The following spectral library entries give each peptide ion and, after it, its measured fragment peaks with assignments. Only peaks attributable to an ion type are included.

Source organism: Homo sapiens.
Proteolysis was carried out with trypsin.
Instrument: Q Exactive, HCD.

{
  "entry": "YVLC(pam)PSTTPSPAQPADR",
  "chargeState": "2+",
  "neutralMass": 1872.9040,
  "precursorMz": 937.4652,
  "mz": [175.12, 235.15, 260.14, 263.14, 288.14, 376.23, 458.24, 522.28, 550.27, 586.30, 662.83, 749.86, 754.39, 841.42, 928.96, 1039.52, 1140.57, 1227.61, 1306.65, 1324.66, 1498.71, 1611.80],
  "intensity": [93, 165, 97, 525, 109, 192, 174, 71, 69, 22, 149, 109, 81, 31, 23, 135, 75, 77, 38, 999, 87, 44],
  "label": ["y1", "a2", "LC(pam)-CO internal", "b2", "LC(pam) internal", "b3", "y4", "a4", "b4", "y5", "y13^2", "y14^2", "y7", "y8", "precursor-NH3^2", "y10", "y11", "y12", "y13-H2O", "y13", "y14", "y15"]
}
Estimated probability: 90%